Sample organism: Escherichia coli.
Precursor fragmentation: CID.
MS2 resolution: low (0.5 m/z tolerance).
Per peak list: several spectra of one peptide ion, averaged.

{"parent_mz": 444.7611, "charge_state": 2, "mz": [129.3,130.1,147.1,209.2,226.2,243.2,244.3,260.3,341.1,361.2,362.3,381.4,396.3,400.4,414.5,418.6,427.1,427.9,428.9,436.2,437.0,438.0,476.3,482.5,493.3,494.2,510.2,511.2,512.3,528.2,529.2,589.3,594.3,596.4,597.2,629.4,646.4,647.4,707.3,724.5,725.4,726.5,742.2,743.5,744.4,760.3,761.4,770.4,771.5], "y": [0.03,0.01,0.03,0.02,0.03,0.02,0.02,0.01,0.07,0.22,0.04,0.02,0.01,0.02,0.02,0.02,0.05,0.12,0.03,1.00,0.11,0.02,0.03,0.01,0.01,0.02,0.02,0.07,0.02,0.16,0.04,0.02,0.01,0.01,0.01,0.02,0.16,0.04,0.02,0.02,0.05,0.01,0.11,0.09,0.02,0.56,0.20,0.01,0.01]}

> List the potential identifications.
KNGIDTLK
Conf.: 99%

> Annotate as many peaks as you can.
mz,ion
147.1,y1
361.2,y3
476.3,y4
646.4,y6
760.3,y7
528.2,b5
742.2,b7
743.5,y7-17
226.2,b2-17
510.2,b5-18
511.2,b5-17
724.5,b7-18
725.4,b7-17
436.2,precursor-18^2+
362.3,y3 isotope
512.3,b5-17 isotope
529.2,b5 isotope
647.4,y6 isotope
726.5,b7-17 isotope
744.4,y7-17 isotope
761.4,y7 isotope

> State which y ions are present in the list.
y1, y3, y4, y6 and y7.

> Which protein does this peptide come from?
Transcriptional regulatory protein CpxR (cpxR, P0AE88), residues 57 to 64.

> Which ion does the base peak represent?
At m/z 436.2 the ion is precursor-18^2+, which denotes the whole peptide after loss of water.

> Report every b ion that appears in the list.
b5 and b7.